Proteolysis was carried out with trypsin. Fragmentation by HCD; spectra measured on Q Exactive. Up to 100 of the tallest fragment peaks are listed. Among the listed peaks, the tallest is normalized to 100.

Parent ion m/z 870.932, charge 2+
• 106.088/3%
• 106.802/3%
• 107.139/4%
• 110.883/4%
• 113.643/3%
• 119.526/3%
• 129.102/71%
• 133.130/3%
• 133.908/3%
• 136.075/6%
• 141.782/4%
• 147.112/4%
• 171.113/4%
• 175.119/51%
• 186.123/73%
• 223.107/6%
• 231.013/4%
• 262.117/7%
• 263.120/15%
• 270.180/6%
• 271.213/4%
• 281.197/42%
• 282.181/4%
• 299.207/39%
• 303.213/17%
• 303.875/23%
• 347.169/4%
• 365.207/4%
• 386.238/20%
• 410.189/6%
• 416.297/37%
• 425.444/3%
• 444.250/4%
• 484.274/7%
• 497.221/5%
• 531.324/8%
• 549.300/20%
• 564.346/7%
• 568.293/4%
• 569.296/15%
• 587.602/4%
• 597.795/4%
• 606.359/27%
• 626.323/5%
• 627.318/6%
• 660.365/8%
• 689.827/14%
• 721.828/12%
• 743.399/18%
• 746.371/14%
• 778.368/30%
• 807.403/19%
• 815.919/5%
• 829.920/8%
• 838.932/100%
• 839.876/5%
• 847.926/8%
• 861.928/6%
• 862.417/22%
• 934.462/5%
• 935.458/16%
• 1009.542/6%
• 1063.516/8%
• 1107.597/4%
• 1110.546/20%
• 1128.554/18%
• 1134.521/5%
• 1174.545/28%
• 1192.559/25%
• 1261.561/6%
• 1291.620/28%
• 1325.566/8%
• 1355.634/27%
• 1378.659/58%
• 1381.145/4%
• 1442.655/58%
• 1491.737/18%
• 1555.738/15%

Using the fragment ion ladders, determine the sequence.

Since the precursor at m/z 870.932 has charge 2+, its neutral mass is 1739.849 Da.

Here is the y series, read from the C-terminus and starting from water plus a proton (19.018):
y1 175.119: +156.101 = R
y2 303.213: +128.094 = K
y3 416.297: +113.084 = L/I
y4 531.324: +115.027 = D
y5 660.365: +129.041 = E
y6 807.403: +147.038 = M(+15.99)
y7 935.458: +128.055 = Q
y8 1063.516: +128.058 = Q
y9 1192.559: +129.043 = a mass that would fit E
y10 1355.634: +163.075 = Y
y11 1442.655: +87.021 = S
y12 1555.738: +113.083 = L/I
From the last y ion to the intact peptide (MH+): 185.12 = a gap (could be G + K, in either order)

b ions in order from the N-terminus, measured from a proton (1.007):
b2 186.123: +185.116 = a gap (could be G + K, in either order)
b3 299.207: +113.084 = L/I
b4 386.238: +87.031 = S
b5 549.300: +163.062 = Y
b ion 934.462: +385.162 = residues left unassigned
b ion 1325.566: +391.104 = residues left unassigned
The last b ion falls 397.28 short of MH+ minus water, which corresponds to residues left unassigned

The steps fix [gap 185.116]LSY[gap 129.043]QQM[+15.9949]EDLKR, where a mass stands for residues that they leave open. L is written for L/I.

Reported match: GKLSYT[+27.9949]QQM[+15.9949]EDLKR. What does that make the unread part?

Gap 185.116 -> GK (185.116)
Gap 129.043 -> T[+27.9949] (129.043)
Calculated mass 1739.851 Da; observed 1739.849 Da.

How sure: very likely, 90%
Peak annotations:
mz,ion
175.119,y1
303.213,y2
416.297,y3
531.324,y4
660.365,y5
807.403,y6
935.458,y7
1063.516,y8
1192.559,y9
1355.634,y10
1442.655,y11
721.828,y11++
1555.738,y12
778.368,y12++
186.123,b2
299.207,b3
386.238,b4
549.300,b5
934.462,b8
1325.566,b11
743.399,y6-CH4SO
1128.554,y9-CH4SO
1174.545,y9-H2O
1291.620,y10-CH4SO
1378.659,y11-CH4SO
689.827,y11-CH4SO++
1491.737,y12-CH4SO
746.371,y12-CH4SO++
281.197,b3-H2O
282.181,b3-NH3
1261.561,b11-CH4SO
271.213,a3
838.932,prec-CH4SO++
861.928,prec-H2O++
862.417,prec-NH3++
136.075,Y immonium